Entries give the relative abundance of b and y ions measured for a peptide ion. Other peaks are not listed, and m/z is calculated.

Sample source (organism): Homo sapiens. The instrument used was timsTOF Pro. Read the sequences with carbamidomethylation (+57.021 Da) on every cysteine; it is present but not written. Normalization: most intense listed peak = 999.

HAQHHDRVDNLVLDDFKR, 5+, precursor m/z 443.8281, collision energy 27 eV
-----
- 209.103;563 "b2"
- 225.645;166 "y3^2"
- 283.158;307 "y4^2"
- 303.214;875 "y2"
- 337.162;440 "b3"
- 397.214;273 "y6^2"
- 441.708;218 "b7^2"
- 450.282;833 "y3"
- 474.221;312 "b4"
- 491.242;98 "b8^2"
- 503.290;209 "y8^2"
- 548.755;239 "b9^2"
- 565.309;410 "y4"
- 605.777;999 "b10^2"
- 611.280;184 "b5"
- 662.319;414 "b11^2"
- 680.336;337 "y5"
- 711.853;346 "b12^2"
- 726.307;102 "b6"
- 768.395;107 "b13^2"
- 793.420;824 "y6"
- 892.489;337 "y7"
- 1210.546;295 "b10"
-----

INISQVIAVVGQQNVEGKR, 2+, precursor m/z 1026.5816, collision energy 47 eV
-----
- 228.134;258 "b2"
- 341.218;216 "b3"
- 360.235;281 "y3"
- 428.250;276 "b4"
- 489.278;999 "y4"
- 556.309;281 "b5"
- 588.346;207 "y5"
- 655.377;856 "b6"
- 702.389;253 "y6"
- 768.461;175 "b7"
- 830.448;180 "y7"
- 839.499;212 "b8"
- 938.567;267 "b9"
- 958.506;230 "y8"
- 1015.528;350 "y9"
- 1037.635;267 "b10"
- 1114.596;184 "y10"
- 1213.665;203 "y11"
- 1284.702;267 "y12"
- 1397.786;106 "y13"
-----

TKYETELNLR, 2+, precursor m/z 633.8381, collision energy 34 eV
-----
- 230.150;350 "b2"
- 288.203;265 "y2"
- 393.213;254 "b3"
- 402.246;173 "y3"
- 515.330;522 "y4"
- 522.256;173 "b4"
- 623.304;207 "b5"
- 644.373;622 "y5"
- 745.420;676 "y6"
- 752.346;85 "b6"
- 865.430;142 "b7"
- 874.463;669 "y7"
- 979.473;150 "b8"
- 1037.526;999 "y8"
-----

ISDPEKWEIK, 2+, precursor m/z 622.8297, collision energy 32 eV
-----
- 260.197;578 "y2"
- 316.150;284 "b3"
- 389.239;401 "y3"
- 413.203;323 "b4"
- 542.246;813 "b5"
- 575.319;274 "y4"
- 670.341;676 "b6"
- 703.414;774 "y5"
- 832.456;548 "y6"
- 856.420;382 "b7"
- 929.509;999 "y7"
- 985.463;617 "b8"
- 1044.536;480 "y8"
- 1098.547;108 "b9"
- 1131.568;500 "y9"
-----

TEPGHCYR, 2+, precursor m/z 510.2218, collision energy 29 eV
-----
- 338.182;425 "y2"
- 498.213;508 "y3"
- 635.272;383 "y4"
- 692.293;566 "y5"
- 789.346;999 "y6"
-----

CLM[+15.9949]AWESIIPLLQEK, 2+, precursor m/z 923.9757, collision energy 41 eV
-----
- 276.155;864 "y2"
- 404.214;672 "y3"
- 492.194;999 "b4"
- 678.274;230 "b5"
- 727.435;922 "y6"
- 807.316;461 "b6"
- 840.519;739 "y7"
- 894.348;778 "b7"
- 1007.432;269 "b8"
- 1040.635;317 "y9"
- 1120.517;528 "b9"
- 1169.678;471 "y10"
- 1355.757;461 "y11"
-----